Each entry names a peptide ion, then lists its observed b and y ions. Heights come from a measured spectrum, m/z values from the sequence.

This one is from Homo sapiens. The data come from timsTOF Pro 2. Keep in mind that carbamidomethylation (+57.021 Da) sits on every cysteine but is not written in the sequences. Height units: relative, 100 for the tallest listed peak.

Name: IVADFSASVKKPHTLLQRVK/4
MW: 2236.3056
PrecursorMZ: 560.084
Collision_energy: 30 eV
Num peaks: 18
530.341 68 y4
546.338 58 y9++
610.385 74 y10++
643.425 32 y5
674.433 81 y11++
690.885 52 b13++
704.361 60 b7
723.967 60 y12++
756.509 13 y6
767.483 83 y13++
803.002 100 y14++
846.518 53 y15++
857.557 58 y7
920.052 76 y16++
977.565 54 y17++
994.616 33 y8
1091.668 47 y9
1347.858 11 y11

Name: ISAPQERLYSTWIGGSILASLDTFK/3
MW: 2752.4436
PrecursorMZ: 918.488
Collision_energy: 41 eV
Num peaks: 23
573.301 40 b10++
623.340 28 y5
623.825 100 b11++
710.372 31 y6
716.865 77 b12++
754.411 53 y14++
773.407 61 b13++
781.409 50 y7
782.416 52 b7
873.944 67 b16++
894.493 25 y8
895.500 31 b8
1022.547 47 b19++
1058.563 19 b9
1064.575 16 y19++
1151.631 26 y11
1180.118 49 b22++
1208.652 74 y12
1241.652 26 y22++
1246.643 10 b11
1277.171 53 y23++
1321.736 43 y13
1432.722 24 b12

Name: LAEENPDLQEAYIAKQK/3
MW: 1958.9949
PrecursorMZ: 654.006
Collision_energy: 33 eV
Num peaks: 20
275.171 67 y2
403.266 76 y3
474.303 26 y4
475.769 87 y8++
539.798 96 y9++
587.388 61 y5
596.340 94 y10++
653.854 94 y11++
654.309 99 b6
702.380 80 y12++
750.451 60 y6
759.402 100 y13++
769.336 91 b7
821.488 27 y7
823.923 68 y14++
888.444 95 y15++
923.963 68 y16++
950.531 39 y8
1010.479 34 b9
1078.589 76 y9

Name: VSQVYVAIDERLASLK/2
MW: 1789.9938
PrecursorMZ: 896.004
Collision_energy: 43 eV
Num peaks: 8
577.298 99 b5
747.404 100 b7
860.488 48 b8
931.521 30 y8
1104.557 43 b10
1115.642 66 y10
1214.710 43 y11
1377.774 7 y12

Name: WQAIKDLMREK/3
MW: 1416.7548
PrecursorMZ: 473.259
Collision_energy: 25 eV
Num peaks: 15
315.145 43 b2
338.694 46 y5++
432.257 58 y3
460.255 35 y7++
516.797 40 y8++
552.316 100 y9++
563.297 19 y4
616.345 35 y10++
636.332 15 b10++
676.381 32 y5
742.388 26 b6
791.408 23 y6
855.472 22 b7
919.503 44 y7
1032.587 26 y8

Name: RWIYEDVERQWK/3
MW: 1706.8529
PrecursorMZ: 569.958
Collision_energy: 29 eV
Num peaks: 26
309.180 29 y4++
310.171 26 b4++
333.192 14 y2
343.188 26 b2
373.701 25 y5++
423.235 50 y6++
456.272 31 b3
461.251 19 y3
480.749 67 y7++
545.270 27 y8++
617.352 14 y4
619.335 29 b4
624.312 14 b9++
626.801 27 y9++
688.341 42 b10++
746.394 56 y5
748.378 16 b5
776.383 42 y11++
781.381 56 b11++
845.463 16 y6
863.405 100 b6
960.490 22 y7
962.473 20 b7
1089.532 11 y8
1091.516 17 b8
1252.596 3 y9

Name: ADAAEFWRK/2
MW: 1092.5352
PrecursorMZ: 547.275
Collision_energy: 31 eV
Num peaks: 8
258.108 54 b3
489.293 72 y3
636.362 58 y4
765.404 71 y5
836.441 100 y6
907.478 33 y7
947.437 42 b8
1022.505 49 y8